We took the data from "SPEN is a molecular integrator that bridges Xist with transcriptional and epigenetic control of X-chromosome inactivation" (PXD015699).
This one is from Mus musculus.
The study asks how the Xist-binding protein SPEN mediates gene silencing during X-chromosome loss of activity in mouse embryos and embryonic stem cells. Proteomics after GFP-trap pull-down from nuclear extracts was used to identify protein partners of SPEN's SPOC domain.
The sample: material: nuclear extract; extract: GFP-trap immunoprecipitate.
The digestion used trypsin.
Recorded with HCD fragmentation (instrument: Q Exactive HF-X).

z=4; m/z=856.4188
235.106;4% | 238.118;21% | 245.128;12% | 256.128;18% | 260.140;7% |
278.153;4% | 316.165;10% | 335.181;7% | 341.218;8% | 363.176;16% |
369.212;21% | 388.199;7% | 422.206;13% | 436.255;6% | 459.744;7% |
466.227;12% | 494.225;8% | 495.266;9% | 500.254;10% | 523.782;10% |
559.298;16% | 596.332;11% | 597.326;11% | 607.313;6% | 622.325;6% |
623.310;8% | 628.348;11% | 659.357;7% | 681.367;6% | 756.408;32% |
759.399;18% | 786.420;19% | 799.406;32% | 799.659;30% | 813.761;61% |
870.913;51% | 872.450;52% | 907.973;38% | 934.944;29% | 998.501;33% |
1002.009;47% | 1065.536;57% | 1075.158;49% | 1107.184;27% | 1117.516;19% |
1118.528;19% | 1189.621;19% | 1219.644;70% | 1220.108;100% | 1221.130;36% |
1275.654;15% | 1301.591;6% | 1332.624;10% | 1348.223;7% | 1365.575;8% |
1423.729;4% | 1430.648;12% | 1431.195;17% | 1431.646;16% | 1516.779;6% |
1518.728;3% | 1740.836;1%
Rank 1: TVPGAHPVPVYAFSMQGPTYREEASQTVGSMK
Confidence: fairly confident
Not ruled out: none in contention
Modified residues: none; Molecular formula: C151H232N40O47S2; Theoretical neutral mass: 3421.6435 Da; Precursor error: +0.8 ppm; Intensity explained: 13%; Residues whose order the peaks leave open: T1-V8, P9-A12, F13-S14, G17-Q26, T27-V28, G29-S30, M31-K32
Fragment ions: 278.153 y2, 422.206 y4, 622.325 y6, 1740.836 y16, 870.913 y16^2, 934.944 y17^2, 1117.516 y20^2, 1332.624 y24^2, 1189.621 b12, 1423.729 b14